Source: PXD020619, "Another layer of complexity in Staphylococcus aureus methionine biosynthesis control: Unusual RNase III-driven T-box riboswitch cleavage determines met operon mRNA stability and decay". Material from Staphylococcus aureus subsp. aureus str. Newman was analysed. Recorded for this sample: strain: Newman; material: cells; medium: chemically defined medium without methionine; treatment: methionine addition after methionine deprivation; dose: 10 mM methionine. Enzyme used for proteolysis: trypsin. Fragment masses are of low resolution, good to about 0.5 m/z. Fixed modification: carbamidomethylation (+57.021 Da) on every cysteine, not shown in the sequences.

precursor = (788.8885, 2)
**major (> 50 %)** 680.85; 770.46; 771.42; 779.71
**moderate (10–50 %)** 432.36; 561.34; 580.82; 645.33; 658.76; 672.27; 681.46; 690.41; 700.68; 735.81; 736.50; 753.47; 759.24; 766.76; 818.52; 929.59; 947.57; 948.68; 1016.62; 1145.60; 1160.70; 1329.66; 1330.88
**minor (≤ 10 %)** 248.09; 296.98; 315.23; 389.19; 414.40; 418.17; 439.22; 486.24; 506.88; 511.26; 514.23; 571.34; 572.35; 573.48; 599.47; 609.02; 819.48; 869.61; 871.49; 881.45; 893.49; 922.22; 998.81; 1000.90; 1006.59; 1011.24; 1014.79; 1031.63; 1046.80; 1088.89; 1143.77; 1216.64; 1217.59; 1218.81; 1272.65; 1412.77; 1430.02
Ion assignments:
  248.09 y2
  389.19 a4
  414.40 y4-18
  432.36 y4
  514.23 b5-17
  561.34 y5
  580.82 y10^2
  609.02 b11^2
  645.33 y11^2
  680.85 y12^2
  690.41 y6
  759.24 b7
  779.71 prec-18^2
  818.52 y7
  819.48 y7 isotope
  929.59 y8-18
  947.57 y8
  948.68 y8 isotope
  1016.62 b9
  1046.80 y9
  1143.77 y10-17
  1145.60 b10
  1160.70 y10
  1216.64 b11
  1217.59 b11 isotope
  1272.65 y11-17
  1329.66 b12
  1412.77 b13-18
Proposed peptides: {"TDAENVEKEEAITK": 0.99}
Calculated mass: 1575.7628 Da
Intensity explained: 53%
Bonds covered: 11 of 13
Source protein: Trigger factor (tig, A6QHK9)
Position in protein: 282-295
Taxon: Staphylococcus aureus
Measured neutral mass: 1575.762 Da
Cleavage: one end was not made by the enzyme
Residues whose order the peaks leave open: T1-D2, T13-K14